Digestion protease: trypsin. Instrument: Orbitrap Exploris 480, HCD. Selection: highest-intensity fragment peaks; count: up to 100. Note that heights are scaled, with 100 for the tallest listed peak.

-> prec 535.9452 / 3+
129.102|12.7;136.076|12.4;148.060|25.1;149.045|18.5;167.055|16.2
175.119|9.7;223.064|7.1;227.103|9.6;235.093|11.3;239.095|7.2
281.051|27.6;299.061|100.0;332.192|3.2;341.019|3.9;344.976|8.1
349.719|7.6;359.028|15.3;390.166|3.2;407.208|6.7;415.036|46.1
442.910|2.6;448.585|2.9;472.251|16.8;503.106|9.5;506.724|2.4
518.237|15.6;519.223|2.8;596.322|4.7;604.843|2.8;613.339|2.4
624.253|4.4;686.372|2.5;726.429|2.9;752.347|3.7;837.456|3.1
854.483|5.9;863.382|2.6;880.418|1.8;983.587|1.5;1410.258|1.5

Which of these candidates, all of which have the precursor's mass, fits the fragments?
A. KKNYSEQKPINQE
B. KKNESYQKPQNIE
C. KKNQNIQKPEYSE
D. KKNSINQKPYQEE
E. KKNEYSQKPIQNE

(C)
Matching b and y ions: 3 for A, 2 for B, 10 for C, 3 for D and 4 for E.

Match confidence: high, 99%
Assigned peaks:
* 129.102 = b2++
* 136.076 = imm(Y)
* 148.060 = y1+
* 235.093 = y2+
* 390.166 = internal PEY
* 596.322 = b5-NH3+
* 604.843 = b10++
* 613.339 = b5+
* 624.253 = y5+
* 686.372 = b11++
* 726.429 = b6+
* 752.347 = y6+
* 837.456 = b7-NH3+
* 854.483 = b7+
* 863.382 = y7-NH3+